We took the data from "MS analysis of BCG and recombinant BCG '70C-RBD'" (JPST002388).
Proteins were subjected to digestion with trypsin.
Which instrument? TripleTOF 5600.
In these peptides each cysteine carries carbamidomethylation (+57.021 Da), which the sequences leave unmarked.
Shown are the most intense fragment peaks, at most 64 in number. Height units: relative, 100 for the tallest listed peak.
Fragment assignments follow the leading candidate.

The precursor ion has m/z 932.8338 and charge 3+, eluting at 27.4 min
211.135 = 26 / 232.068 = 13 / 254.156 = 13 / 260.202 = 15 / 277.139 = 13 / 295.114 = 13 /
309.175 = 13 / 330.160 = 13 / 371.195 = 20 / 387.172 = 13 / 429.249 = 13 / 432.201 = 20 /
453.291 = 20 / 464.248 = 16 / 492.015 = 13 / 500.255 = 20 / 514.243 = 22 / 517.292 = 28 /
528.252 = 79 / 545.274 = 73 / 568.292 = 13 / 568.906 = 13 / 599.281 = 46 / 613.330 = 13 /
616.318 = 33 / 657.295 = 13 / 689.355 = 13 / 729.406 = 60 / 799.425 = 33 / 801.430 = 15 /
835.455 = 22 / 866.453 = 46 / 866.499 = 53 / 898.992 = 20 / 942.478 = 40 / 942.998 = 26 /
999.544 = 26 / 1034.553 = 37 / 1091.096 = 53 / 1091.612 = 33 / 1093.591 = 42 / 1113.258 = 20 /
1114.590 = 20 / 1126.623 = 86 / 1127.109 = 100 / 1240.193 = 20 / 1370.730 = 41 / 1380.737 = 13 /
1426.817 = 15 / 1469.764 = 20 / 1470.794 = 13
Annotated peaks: y2 = 260.202; b4 = 432.201; b5-17 = 528.252; b5 = 545.274; b6-17 = 599.281; y5 = 613.330; b6 = 616.318; b7 = 729.406; y14^2+ = 799.425; y16^2+ = 898.992; y17^2+ = 942.478; y19^2+ = 1034.553; y20^2+ = 1091.096; y10 = 1093.591; y21^2+ = 1126.623; y23^2+ = 1240.193; y12 = 1370.730; y13 = 1469.764
Best match: GLM[Oxidation]NIALAISAQQVNYNLPGVSEHLK (90%)
Chemical formula: C123H202N34O38S
Bonds covered: 13 of 25
Measured neutral mass: 2795.480 Da
Stretches of unproven order: G1-M3, A8-I9, A11-Q12, N15-Y16, N17-V21, S22-H24, L25-K26